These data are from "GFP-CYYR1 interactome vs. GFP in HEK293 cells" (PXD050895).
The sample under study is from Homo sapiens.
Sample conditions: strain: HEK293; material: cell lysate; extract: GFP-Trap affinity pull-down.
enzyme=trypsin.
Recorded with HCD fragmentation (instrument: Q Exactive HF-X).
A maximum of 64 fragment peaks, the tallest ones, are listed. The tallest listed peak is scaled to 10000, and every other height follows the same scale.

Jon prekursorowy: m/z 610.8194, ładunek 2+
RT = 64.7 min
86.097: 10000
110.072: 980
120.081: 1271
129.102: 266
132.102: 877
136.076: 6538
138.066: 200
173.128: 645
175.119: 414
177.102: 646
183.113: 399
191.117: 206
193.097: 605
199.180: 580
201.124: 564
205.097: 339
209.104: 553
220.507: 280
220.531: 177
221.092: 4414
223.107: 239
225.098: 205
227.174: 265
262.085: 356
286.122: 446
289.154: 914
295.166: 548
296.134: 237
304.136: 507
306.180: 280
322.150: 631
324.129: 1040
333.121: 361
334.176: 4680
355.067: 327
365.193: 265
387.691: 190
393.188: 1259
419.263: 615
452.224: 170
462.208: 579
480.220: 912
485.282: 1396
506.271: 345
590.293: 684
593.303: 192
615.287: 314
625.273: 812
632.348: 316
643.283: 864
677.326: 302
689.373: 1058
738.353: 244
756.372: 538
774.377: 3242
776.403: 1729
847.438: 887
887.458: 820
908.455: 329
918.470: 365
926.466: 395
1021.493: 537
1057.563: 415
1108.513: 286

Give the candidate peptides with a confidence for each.
YGLLPSHASYL, 0.99

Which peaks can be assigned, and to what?
imm(L/I) 86.10 | imm(Y) 136.08 | b3 334.18 | b2 221.09 | y7 774.38 | PSHA internal 393.19 | imm(H) 110.07 | PSHAS internal 480.22 | y1 132.10 | PSHASY internal 643.28 | y8 887.46 | y5 590.29 | PSH internal 322.15 | a2 193.10 | LL-CO internal 199.18 | HA internal 209.10 | y2 295.17 | y7-H2O 756.37 | y10 1057.56 | b9 926.47 | b9-H2O 908.46 | y6 677.33 | a3 306.18 | LL internal 227.17 | SHA internal 296.13 | SH internal 225.10 | y7²⁺ 387.69

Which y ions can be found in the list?
y1, y2, y5, y6, y7, y8 and y10.

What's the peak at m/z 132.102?
At m/z 132.102 the ion is y1, which denotes the last residue (L), charge 1+.

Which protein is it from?
Threonylcarbamoyl-AMP synthase (YRDC, Q86U90), residues 269 to 279.